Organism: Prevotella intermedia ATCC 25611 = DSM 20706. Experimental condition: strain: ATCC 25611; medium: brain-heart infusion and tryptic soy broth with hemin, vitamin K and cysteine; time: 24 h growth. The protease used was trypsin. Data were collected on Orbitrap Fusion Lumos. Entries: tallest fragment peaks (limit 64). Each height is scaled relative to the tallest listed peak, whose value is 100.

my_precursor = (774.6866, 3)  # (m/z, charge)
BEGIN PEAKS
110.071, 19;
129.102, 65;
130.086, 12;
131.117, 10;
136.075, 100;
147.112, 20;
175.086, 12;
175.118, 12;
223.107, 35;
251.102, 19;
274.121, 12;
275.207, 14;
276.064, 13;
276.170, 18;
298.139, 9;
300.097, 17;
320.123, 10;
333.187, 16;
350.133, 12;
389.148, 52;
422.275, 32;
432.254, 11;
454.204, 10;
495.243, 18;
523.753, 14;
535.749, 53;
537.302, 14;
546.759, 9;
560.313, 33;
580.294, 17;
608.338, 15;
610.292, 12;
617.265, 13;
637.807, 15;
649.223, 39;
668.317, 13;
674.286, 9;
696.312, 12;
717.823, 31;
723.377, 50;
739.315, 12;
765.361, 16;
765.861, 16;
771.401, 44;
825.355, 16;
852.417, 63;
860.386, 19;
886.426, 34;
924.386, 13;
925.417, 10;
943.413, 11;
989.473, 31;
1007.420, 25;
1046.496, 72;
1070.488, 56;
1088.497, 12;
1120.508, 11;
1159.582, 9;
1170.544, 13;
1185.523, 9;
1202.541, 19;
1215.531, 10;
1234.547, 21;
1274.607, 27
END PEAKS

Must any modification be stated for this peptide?
Yes, report oxidation on M10 and oxidation on W13.

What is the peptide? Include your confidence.
YSSAAHGVSM(ox)LNW(ox)DYADFKK
Assignment confidence: 90%

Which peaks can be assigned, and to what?
147.11 -> y1, 275.21 -> y2, 422.28 -> y3, 537.30 -> y4, 608.34 -> y5, 771.40 -> y6, 886.43 -> y7, 1088.50 -> y8, 1202.54 -> y9, 251.10 -> b2, 617.27 -> b6, 674.29 -> b7, 860.39 -> b9, 1007.42 -> b10, 1120.51 -> b11, 1234.55 -> b12, 129.10 -> y1-H2O, 130.09 -> y1-NH3, 1070.49 -> y8-H2O, 535.75 -> y8-H2O^2, 1185.52 -> y9-NH3, 320.12 -> b3-H2O, 1170.54 -> b12-CH4SO, 223.11 -> a2, 276.17 -> int FK, 350.13 -> int DYA, 110.07 -> H immonium, 136.08 -> Y immonium

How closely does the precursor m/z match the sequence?
Computed m/z 774.6880, giving -1.9 ppm error.